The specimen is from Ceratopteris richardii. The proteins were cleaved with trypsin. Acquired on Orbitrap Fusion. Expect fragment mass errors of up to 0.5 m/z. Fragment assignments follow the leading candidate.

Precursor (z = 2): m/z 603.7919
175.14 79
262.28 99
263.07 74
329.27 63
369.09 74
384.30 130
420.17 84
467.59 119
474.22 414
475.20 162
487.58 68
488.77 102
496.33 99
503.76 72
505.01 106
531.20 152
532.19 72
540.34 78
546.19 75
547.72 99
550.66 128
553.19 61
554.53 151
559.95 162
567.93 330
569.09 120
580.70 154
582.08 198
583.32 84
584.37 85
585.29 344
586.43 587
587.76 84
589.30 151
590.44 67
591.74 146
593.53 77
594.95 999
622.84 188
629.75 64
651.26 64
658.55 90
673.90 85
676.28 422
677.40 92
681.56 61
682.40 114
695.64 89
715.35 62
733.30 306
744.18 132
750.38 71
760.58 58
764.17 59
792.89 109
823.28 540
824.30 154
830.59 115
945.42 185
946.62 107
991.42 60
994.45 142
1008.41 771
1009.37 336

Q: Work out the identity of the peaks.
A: y1 +R at 175.14 | y2 +S at 262.28 | y4 +PD at 474.22 | y5 +D at 589.30 | y6 +S at 676.28 | y7 +F at 823.28 | y9 +GQ at 1008.41 | y10(2+) +V at 554.53 | b4 at 384.30 | b5 +F at 531.20 | b7 +SD at 733.30 | b9 +PD at 945.42 | y9-NH3 at 991.42 | b7-H2O at 715.35 | parent-H2O(2+) at 594.95 | y4 iso1 at 475.20 | b5 iso1 at 532.19 | y5 iso1 at 590.44 | y6 iso1 at 677.40 | y7 iso1 at 824.30 | b9 iso1 at 946.62 | y9 iso1 at 1009.37

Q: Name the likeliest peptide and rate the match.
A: VVGQFSDPDSR
Certainty: 0.99